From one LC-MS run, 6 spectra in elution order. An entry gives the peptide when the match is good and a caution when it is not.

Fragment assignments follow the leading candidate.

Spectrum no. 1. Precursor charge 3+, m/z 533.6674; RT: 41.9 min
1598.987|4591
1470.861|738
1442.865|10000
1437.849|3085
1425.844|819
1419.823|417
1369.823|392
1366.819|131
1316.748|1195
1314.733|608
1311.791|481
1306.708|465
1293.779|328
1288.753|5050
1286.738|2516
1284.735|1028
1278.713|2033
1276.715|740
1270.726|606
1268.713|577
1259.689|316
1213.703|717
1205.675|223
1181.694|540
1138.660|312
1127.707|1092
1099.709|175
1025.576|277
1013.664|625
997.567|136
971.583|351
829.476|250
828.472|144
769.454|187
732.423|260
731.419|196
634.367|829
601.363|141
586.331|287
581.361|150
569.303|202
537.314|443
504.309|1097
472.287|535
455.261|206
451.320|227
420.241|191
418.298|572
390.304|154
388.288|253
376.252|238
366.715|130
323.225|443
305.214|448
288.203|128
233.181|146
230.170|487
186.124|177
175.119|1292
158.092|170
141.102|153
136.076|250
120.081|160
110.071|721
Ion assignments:
  175.119 y1 +R
  288.203 y2 +L
  472.287 y4 +PS
  586.331 y5 +N
  1181.694 y7 +YK(tmtpro)
  418.298 b1 +(tmtpro)-I
  581.361 b2 +Y
  1013.664 b3 +K(tmtpro)
  1127.707 b4 +N
  1311.791 b6 +PS
  158.092 y1-NH3
  455.261 y4-NH3
  569.303 y5-NH3
  1293.779 b6-H2O
  390.304 a1
  1099.709 a4
  1598.987 precursor
  136.076 immonium Y
  305.214 intact tag
Interpretation: (tmtpro)-IYK(tmtpro)NPSLR
Match confidence: 90%
Other possibilities: none
Mods: a TMTpro tag on the N-terminus and a TMTpro tag on K3
Molecular formula: C61[13C]14H125N15[15N]4O18
Bonds covered: 6 of 7

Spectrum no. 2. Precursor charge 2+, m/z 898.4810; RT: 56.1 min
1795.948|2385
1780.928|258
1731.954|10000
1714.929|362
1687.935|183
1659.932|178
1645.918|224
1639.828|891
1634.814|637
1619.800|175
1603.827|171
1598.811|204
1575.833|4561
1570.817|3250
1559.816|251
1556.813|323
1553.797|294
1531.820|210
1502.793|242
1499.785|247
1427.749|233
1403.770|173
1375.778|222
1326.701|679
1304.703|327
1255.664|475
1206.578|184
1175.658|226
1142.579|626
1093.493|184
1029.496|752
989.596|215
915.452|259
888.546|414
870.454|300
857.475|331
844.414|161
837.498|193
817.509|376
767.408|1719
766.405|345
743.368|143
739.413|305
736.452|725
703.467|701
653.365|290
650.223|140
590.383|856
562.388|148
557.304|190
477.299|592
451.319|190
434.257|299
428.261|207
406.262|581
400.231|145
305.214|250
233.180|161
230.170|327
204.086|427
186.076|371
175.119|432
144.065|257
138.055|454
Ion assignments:
  175.119 y1 +R
  1093.493 y10
  1206.578 y11 +I
  406.262 b1 +(tmtpro)-T
  477.299 b2 +A
  590.383 b3 +L
  703.467 b4 +I
  817.509 b5 +N
  888.546 b6 +A
  989.596 b7 +T
  1175.658 b9 +GE
  1304.703 b10 +E
  1403.770 b11 +V
  428.261 y4-CH4SO
  557.304 y5-CH4SO
  743.368 y7-CH4SO
  844.414 y8-CH4SO
  915.452 y9-CH4SO
  1029.496 y10-CH4SO
  1142.579 y11-CH4SO
  1255.664 y12-CH4SO
  1326.701 y13-CH4SO
  1603.827 b13-H2O
  562.388 a3
  1375.778 a11
  1795.948 precursor
  305.214 intact tag
Interpretation: (tmtpro)-TALINATGEEVAM(ox)R
Match confidence: 90%
Other possibilities: none
Mods: a TMTpro tag on the N-terminus and oxidation on M13
Molecular formula: C69[13C]7H131N19[15N]2O26S
Bonds covered: 11 of 13

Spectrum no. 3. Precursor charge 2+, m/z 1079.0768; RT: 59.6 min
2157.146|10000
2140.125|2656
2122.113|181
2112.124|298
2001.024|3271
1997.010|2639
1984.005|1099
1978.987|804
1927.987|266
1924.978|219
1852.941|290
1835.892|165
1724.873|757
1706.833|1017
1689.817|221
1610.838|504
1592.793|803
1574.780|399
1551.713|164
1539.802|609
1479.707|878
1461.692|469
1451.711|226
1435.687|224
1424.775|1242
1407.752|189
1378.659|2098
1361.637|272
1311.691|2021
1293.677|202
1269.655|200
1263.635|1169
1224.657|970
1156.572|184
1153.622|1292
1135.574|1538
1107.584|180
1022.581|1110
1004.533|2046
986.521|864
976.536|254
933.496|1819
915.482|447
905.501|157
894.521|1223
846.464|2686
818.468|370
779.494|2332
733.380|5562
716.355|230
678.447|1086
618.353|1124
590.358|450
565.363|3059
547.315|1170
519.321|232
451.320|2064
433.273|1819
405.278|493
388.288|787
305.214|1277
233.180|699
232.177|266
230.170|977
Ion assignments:
  451.320 y1 +K(tmtpro)
  565.363 y2 +N
  678.447 y3 +I
  779.494 y4 +T
  894.521 y5 +D
  1022.581 y6 +Q
  1153.622 y7 +M
  1224.657 y8 +A
  1311.691 y9 +S
  1424.775 y10 +I
  1539.802 y11 +D
  1610.838 y12 +A
  1724.873 y13 +N
  433.273 b1 +(tmtpro)-Q
  547.315 b2 +N
  618.353 b3 +A
  733.380 b4 +D
  846.464 b5 +I
  933.496 b6 +S
  1004.533 b7 +A
  1135.574 b8 +M
  1263.635 b9 +Q
  1378.659 b10 +D
  1479.707 b11 +T
  1592.793 b12 +I
  1706.833 b13 +N
  1293.677 y9-H2O
  1407.752 y10-NH3
  716.355 b4-NH3
  915.482 b6-H2O
  986.521 b7-H2O
  1361.637 b10-NH3
  1461.692 b11-H2O
  1574.780 b12-H2O
  1689.817 b13-NH3
  405.278 a1
  519.321 a2
  590.358 a3
  818.468 a5
  905.501 a6
  976.536 a7
  1107.584 a8
  1451.711 a11
  2157.146 precursor
  305.214 intact tag
Interpretation: (tmtpro)-QNADISAMQDTINK(tmtpro)
Match confidence: 99%
Other possibilities: none
Mods: a TMTpro tag on the N-terminus and a TMTpro tag on K14
Molecular formula: C78[13C]14H155N21[15N]4O31S
Bonds covered: 13 of 13

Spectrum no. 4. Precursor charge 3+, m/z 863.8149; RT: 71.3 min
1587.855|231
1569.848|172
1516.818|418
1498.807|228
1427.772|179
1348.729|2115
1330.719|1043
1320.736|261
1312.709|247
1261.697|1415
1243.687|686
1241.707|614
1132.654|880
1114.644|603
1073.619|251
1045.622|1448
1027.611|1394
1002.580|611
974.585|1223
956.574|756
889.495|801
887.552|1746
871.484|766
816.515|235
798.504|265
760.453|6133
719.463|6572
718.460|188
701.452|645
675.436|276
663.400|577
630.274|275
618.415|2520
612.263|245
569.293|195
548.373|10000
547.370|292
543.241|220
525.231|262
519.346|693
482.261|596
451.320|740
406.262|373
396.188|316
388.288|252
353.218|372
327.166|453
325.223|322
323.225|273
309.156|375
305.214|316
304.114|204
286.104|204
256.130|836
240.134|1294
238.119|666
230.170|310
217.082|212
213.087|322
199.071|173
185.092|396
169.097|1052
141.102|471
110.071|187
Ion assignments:
  451.320 y1 +K(tmtpro)
  548.373 y2 +P
  663.400 y3 +D
  760.453 y4 +P
  889.495 y5 +E
  1002.580 y6 +L
  1073.619 y7 +A
  1241.707 y9 +PA
  406.262 b1 +(tmtpro)-T
  519.346 b2 +L
  618.415 b3 +V
  719.463 b4 +T
  816.515 b5 +P
  887.552 b6 +A
  974.585 b7 +S
  1045.622 b8 +A
  1132.654 b9 +S
  1261.697 b10 +E
  1348.729 b11 +S
  1516.818 b13 +PA
  1587.855 b14 +A
  871.484 y5-H2O
  701.452 b4-H2O
  798.504 b5-H2O
  956.574 b7-H2O
  1027.611 b8-H2O
  1114.644 b9-H2O
  1243.687 b10-H2O
  1330.719 b11-H2O
  1427.772 b12-H2O
  1498.807 b13-H2O
  1569.848 b14-H2O
  1320.736 a11
  141.102 internal-PA-CO
  169.097 internal-PA
  185.092 internal-SP
  199.071 internal-SE-H2O
  213.087 internal-PD
  217.082 internal-SE
  238.119 internal-PAS-H2O
  240.134 internal-PAA
  256.130 internal-PAS
  286.104 internal-SES-H2O
  304.114 internal-SES
  327.166 internal-PASA
  353.218 internal-PAAL
  482.261 internal-PAALE
  543.241 internal-PASASE
  305.214 intact tag
Interpretation: (tmtpro)-TLVTPASASESPAALEPDPK(tmtpro)
Match confidence: 99%
Other possibilities: none
Mods: a TMTpro tag on the N-terminus and a TMTpro tag on K20
Molecular formula: C102[13C]14H191N23[15N]4O38
Bonds covered: 18 of 19

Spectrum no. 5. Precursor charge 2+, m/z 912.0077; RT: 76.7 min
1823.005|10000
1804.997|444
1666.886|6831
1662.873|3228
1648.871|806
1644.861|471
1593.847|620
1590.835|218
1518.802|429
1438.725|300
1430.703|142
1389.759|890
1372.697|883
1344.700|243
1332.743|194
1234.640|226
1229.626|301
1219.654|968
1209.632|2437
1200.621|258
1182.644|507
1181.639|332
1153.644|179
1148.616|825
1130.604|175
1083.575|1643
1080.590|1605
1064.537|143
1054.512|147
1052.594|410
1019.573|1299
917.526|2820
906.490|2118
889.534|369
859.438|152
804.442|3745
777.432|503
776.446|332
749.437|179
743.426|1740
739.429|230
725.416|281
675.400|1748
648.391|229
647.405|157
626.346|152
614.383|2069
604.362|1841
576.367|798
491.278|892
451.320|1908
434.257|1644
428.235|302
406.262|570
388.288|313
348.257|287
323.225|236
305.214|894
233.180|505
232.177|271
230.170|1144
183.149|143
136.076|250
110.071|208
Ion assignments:
  451.320 y1 +K(tmtpro)
  614.383 y2 +Y
  743.426 y3 +E
  906.490 y4 +Y
  1019.573 y5 +L
  1148.616 y6 +E
  1219.654 y7 +A
  1332.743 y8 +L
  1389.759 y9 +G
  434.257 b1 +(tmtpro)-E
  491.278 b2 +G
  604.362 b3 +L
  675.400 b4 +A
  804.442 b5 +E
  917.526 b6 +L
  1080.590 b7 +Y
  1209.632 b8 +E
  1372.697 b9 +Y
  725.416 y3-H2O
  1130.604 y6-H2O
  406.262 a1
  576.367 a3
  647.405 a4
  776.446 a5
  889.534 a6
  1052.594 a7
  1181.639 a8
  1344.700 a9
  1823.005 precursor
  136.076 immonium Y
  305.214 intact tag
Interpretation: (tmtpro)-EGLAELYEYK(tmtpro)
Match confidence: 99%
Other possibilities: none
Mods: a TMTpro tag on the N-terminus and a TMTpro tag on K10
Molecular formula: C72[13C]14H133N13[15N]4O25
Bonds covered: 9 of 9

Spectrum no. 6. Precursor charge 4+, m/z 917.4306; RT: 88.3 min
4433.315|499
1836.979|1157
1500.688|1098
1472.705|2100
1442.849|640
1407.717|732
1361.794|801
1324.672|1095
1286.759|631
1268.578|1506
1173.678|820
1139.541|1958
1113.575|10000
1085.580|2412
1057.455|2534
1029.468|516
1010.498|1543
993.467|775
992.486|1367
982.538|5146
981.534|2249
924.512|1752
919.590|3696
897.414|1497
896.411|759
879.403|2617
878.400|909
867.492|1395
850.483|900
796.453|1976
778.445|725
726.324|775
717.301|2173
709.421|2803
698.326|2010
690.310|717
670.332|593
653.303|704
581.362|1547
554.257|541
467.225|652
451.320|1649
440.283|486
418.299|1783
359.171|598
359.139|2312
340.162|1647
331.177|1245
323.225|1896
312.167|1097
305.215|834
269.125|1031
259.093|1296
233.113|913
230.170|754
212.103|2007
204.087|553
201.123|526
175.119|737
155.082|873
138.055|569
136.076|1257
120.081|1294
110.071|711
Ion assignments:
  233.113 y2 +VD
  418.299 b1 +(tmtpro)-L
  581.362 b2 +Y
  709.421 b3 +Q
  796.453 b4 +S
  867.492 b5 +A
  924.512 b6 +G
  981.534 b7 +G
  778.445 b4-H2O
  120.081 immonium F
  136.076 immonium Y
  305.215 intact tag
Interpretation: (tmtpro)-LYQSAGGM(ox)PGGMPGGFPGGGAPPSGGASSGPTIEEVD
Match confidence: 50%
Other possibilities: (tmtpro)-LYQSAGGMPGGM(ox)PGGFPGGGAPPSGGASSGPTIEEVD [5%]
Positional isomers that this scan does not fully resolve.

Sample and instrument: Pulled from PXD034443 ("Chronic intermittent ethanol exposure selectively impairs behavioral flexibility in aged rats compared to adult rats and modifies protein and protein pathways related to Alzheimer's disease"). Organism(s): Rattus norvegicus. Sample conditions: material: hippocampus; time: young adult (8 weeks old at start); tmt mix: ethanol gavage and water gavage rats; fraction: 22. Protein digestion was performed with trypsin. Instrument of acquisition: Q Exactive HF.